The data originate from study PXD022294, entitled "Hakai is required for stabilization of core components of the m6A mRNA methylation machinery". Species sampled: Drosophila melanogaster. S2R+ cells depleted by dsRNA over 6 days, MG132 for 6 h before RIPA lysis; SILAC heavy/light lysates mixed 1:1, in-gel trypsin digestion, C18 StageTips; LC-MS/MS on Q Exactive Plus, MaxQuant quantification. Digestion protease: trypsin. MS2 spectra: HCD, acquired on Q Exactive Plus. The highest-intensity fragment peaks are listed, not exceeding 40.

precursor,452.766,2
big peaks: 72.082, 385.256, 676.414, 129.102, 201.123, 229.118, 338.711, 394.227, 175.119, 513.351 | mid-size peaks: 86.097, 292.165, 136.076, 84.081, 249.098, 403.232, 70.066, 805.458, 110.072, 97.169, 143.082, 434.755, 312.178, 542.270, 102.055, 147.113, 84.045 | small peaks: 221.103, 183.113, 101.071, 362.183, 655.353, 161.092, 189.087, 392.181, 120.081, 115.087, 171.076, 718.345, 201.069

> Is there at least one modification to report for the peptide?
No.

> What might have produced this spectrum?
VEYKPIR (prob. 0.99)

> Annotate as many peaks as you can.
70.066 [imm(P)] | 72.082 [imm(V)] | 84.045 [imm(E-H2O)] | 84.081 [imm(K-NH3)] | 86.097 [imm(L/I)] | 102.055 [imm(E)] | 136.076 [imm(Y)] | 175.119 [y1] | 201.123 [a2] | 229.118 [b2] | 292.165 [internal YK] | 338.711 [y5^2] | 385.256 [y3] | 392.181 [b3] | 394.227 [y6-H2O^2] | 403.232 [y6^2] | 513.351 [y4] | 676.414 [y5] | 805.458 [y6]

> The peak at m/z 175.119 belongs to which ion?
The annotation at m/z 175.119 is y1, which stands for the last residue (R), charge 1+.

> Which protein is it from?
Pyruvate carboxylase (Pcb, Q0E9E2), residues 34 to 40.